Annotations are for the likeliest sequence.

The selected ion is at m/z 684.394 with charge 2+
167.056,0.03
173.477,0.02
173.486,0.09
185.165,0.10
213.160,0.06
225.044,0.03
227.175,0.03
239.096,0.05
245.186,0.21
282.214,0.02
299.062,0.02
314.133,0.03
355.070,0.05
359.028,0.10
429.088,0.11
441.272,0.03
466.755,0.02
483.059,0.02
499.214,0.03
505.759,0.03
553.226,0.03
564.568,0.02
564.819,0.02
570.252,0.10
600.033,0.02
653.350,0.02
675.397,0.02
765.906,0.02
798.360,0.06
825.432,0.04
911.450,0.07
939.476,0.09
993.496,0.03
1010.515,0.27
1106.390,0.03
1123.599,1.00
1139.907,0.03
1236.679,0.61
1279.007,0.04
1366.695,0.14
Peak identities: 245.186 y2; 213.160 b2; 441.272 b4; 653.350 b6; 825.432 b8; 939.476 b9; 1010.515 b10; 1123.599 b11; 1236.679 b12; 227.175 y2-H2O; 993.496 b10-NH3; 185.165 a2; 314.133 internal PDT; 499.214 internal PDTAN; 570.252 internal PDTANA
Possible peptides:
- VILDPDTANAILL	very strong, 99%
Formula: C62H106N14O20
Theoretical neutral mass: 1366.7708 Da
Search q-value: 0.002
Protein match: Butyrophilin subfamily 3 member A3 (BTN3A3, O00478)
Protein positions: 342-354
Stretches of unproven order: V1-I2, L3-D4, P5-D6, T7-A8

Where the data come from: The biological source of the sample is Homo sapiens. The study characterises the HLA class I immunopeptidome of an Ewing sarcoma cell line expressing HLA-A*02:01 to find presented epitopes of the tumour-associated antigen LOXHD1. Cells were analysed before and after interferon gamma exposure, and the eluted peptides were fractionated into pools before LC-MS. Recorded for this sample: run type: fraction series; strain: SK-N-MC expressing HLA-A*02:01; material: cells; health: Ewing sarcoma; treatment: untreated; extract: HLA class I peptides (bb7.2 immunoprecipitation); fraction: 4. Protease treatment was omitted before the peptides were measured. Note that the instrument was Orbitrap Fusion.